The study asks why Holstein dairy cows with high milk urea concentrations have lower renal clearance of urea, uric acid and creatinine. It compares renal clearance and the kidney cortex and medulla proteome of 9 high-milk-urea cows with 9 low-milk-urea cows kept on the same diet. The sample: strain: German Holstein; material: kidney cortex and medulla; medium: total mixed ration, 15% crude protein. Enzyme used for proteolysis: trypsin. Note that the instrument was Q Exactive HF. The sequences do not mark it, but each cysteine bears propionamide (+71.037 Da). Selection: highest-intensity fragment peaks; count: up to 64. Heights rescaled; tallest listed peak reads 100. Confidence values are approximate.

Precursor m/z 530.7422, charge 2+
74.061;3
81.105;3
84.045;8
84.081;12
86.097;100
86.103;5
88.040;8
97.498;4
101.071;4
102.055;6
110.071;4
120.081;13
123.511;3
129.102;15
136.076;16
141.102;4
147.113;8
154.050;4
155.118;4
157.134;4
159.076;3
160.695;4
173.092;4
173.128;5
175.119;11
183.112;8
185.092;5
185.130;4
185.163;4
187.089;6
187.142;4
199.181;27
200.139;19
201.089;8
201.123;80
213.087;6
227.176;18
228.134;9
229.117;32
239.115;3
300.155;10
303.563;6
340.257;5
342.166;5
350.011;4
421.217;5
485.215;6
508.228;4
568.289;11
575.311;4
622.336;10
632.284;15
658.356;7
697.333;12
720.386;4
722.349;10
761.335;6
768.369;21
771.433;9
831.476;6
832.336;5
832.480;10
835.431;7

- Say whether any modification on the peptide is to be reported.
  Yes, report oxidation on M7.

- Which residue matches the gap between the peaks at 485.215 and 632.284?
  The distance between the peaks is 147.069, which fits the residue mass of phenylalanine (F), 147.068.

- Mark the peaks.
  84.045: E-18 immonium | 86.097: L/I immonium | 88.040: a1 | 102.055: E immonium | 120.081: F immonium | 136.076: Y immonium | 157.134: int LA-28 | 173.092: int AE-28 | 175.119: y1 | 185.130: int LA | 201.089: int AE | 201.123: a2 | 229.117: b2 | 300.155: b3 | 421.217: y3-64 | 485.215: y3 | 568.289: y4-64 | 632.284: y4 | 697.333: y5-64 | 761.335: y5 | 768.369: y6-64

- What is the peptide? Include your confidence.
  DLAEFYM(ox)R
Confidence in the match: 99%

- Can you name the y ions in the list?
  y1, y3, y4 and y5.

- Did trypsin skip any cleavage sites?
  It has none.

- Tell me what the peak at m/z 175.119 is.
  The peak at m/z 175.119 is y1: the last residue (R), charge 1+.